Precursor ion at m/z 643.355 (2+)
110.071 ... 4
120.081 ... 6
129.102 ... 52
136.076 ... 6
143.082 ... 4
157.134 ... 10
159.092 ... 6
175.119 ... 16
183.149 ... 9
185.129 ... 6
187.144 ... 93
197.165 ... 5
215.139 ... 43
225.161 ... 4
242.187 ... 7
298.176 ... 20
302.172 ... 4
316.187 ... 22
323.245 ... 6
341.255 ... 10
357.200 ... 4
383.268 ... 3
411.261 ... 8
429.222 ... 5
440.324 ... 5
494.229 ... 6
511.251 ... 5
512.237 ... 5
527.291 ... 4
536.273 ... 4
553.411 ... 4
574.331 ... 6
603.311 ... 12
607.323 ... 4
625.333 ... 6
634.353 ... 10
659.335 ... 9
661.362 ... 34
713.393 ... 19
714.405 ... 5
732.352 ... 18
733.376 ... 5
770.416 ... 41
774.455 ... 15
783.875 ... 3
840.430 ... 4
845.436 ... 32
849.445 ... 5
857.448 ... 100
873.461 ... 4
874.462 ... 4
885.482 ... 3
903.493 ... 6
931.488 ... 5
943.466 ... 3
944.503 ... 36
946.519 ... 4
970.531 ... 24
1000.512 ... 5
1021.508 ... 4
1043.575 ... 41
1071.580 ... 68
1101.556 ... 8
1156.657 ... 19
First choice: TITISGPQEAIR
Probability correct: 0.90
Molecular formula: C55H96N16O19
Theoretical neutral mass: 1284.7038 Da
Backbone bonds with an ion: 6 of 11
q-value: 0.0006
Neutral mass: 1284.695 Da
Assignments: 157.134 -> internal-AI-CO | 175.119 -> y1 | 185.129 -> internal-AI | 187.144 -> a2 | 215.139 -> b2 | 298.176 -> b3-H2O | 302.172 -> internal-TIS | 316.187 -> b3 | 357.200 -> y6^2 | 411.261 -> b4-H2O | 527.291 -> y10-H2O^2 | 634.353 -> prec-H2O^2 | 713.393 -> y6 | 770.416 -> y7 | 857.448 -> y8 | 970.531 -> y9 | 1071.580 -> y10
Probable co-eluting peptide: KLVVLEGELER (2+, m/z 642.88): 242.187 -> b2 | 341.255 -> b3 | 440.324 -> b4 | 553.411 -> b5 | 603.311 -> y5 | 732.352 -> y6 | 845.436 -> y7 | 944.503 -> y8 | 1043.575 -> y9 | 1156.657 -> y10

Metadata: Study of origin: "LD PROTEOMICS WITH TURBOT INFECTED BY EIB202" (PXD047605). The sample derives from Scophthalmus maximus. Proteins were subjected to digestion with trypsin. The fragmentation method was HCD, and the measurements were made on Q Exactive HF.